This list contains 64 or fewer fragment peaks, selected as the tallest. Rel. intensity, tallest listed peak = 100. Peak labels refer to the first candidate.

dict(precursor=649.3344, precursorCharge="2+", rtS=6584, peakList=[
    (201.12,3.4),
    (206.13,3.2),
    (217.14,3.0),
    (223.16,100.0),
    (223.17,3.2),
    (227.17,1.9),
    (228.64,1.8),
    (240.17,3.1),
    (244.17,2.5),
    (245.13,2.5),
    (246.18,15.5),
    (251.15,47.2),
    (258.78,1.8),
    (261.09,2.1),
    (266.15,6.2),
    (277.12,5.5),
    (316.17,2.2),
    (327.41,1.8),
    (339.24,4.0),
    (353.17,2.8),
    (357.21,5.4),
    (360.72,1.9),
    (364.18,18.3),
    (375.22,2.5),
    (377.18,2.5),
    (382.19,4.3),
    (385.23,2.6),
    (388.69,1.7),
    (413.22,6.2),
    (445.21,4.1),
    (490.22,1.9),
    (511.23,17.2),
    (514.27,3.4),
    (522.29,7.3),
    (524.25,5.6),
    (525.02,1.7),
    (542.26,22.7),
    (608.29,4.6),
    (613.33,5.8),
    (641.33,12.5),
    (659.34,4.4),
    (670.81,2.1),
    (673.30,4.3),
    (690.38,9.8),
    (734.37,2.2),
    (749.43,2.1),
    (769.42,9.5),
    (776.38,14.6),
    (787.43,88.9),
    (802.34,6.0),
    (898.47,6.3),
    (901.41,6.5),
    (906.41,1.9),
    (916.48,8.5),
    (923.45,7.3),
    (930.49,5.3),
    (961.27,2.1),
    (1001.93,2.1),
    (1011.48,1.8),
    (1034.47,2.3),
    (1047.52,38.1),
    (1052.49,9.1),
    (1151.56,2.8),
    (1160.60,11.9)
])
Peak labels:
217.14  internal IM-CO
223.16  a2
245.13  internal IM
246.18  y2
251.15  b2
261.09  internal ME
266.15  internal PPA
277.12  internal FE
316.17  internal PAF
353.17  b6++
357.21  y3-H2O
364.18  b3-H2O
375.22  y3
382.19  b3
388.69  b7++
413.22  internal PPAF
445.21  internal PAFE
511.23  b4
522.29  y4
542.26  internal PPAFE
608.29  b5
641.33  internal PPAFEV
690.38  y6
769.42  y7-H2O
776.38  b7
787.43  y7
898.47  y8-H2O
916.48  y8
923.45  b8
1047.52  y9
1052.49  b9
1151.56  b10
1160.60  y10
Top hit: HIMEPPAFEVK
ID confidence: 99%
Modified residues: none
Bonds covered: 10 of 10
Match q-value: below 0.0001
Source protein: Osmotically inducible protein C (CT0949, Q8KDU5)
Location: 119-129
Organism: Chlorobaculum tepidum
Measured neutral mass: 1296.654 Da
Order taken from the database: none

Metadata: Sampled organism(s): Chlorobaculum tepidum TLS. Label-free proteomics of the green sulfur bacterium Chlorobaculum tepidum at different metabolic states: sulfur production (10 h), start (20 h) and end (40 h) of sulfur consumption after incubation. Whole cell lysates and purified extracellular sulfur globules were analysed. Sample details: material: whole cell lysate; time: 20 hours post incubation. Proteolysis: trypsin. The technique used to fragment the peptides was HCD.